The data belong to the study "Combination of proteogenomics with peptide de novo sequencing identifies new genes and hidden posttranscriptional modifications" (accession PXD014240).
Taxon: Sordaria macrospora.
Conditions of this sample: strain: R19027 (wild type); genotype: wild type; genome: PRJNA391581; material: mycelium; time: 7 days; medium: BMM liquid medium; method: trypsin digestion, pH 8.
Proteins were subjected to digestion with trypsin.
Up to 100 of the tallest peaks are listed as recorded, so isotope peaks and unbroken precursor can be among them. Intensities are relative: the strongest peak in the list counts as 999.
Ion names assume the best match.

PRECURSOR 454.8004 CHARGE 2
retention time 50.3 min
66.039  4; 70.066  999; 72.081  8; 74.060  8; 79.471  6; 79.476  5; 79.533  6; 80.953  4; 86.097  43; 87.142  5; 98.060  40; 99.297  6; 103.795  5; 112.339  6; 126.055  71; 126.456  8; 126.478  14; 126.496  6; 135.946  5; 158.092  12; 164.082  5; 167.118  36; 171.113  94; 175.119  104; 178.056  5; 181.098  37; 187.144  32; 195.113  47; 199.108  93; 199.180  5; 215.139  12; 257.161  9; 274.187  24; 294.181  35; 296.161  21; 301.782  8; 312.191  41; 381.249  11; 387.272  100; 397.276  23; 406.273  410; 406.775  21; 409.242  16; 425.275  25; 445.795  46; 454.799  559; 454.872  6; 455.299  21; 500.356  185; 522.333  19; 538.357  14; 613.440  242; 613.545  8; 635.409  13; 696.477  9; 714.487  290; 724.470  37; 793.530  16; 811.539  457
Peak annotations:
mz,ion
70.066,immonium P
72.081,immonium V
74.060,immonium T
86.097,immonium L/I
158.092,y(1)-NH3+
167.118,a(2)+
171.113,int. PT-CO
175.119,y(1)+
181.098,int. PT-H2O
187.144,int. TL-CO
195.113,b(2)+
199.108,int. PT
215.139,int. TL
257.161,y(2)-NH3+
274.187,y(2)+
294.181,int. PTL-H2O
296.161,b(3)+
312.191,int. PTL
381.249,a(4)+
387.272,y(3)+
406.273,y(7)++
406.775,y(7)++ 13C
409.242,b(4)+
425.275,int. PTLI
445.795,precursor-H2O++
454.799,precursor++
455.299,precursor++ 13C
500.356,y(4)+
522.333,b(5)+
538.357,int. PTLIL
613.440,y(5)+
635.409,b(6)+
696.477,y(6)-H2O+
714.487,y(6)+
793.530,y(7)-H2O+
811.539,y(7)+
Proposed peptides:
1) PPTLILVR - 99%
Molecular formula: C43H77N11O10
Calculated mass: 907.5855 Da
Matched intensity: 93%
Species: Sordaria macrospora
Observed mass: 907.586 Da
Order not fixed by the main ion series: none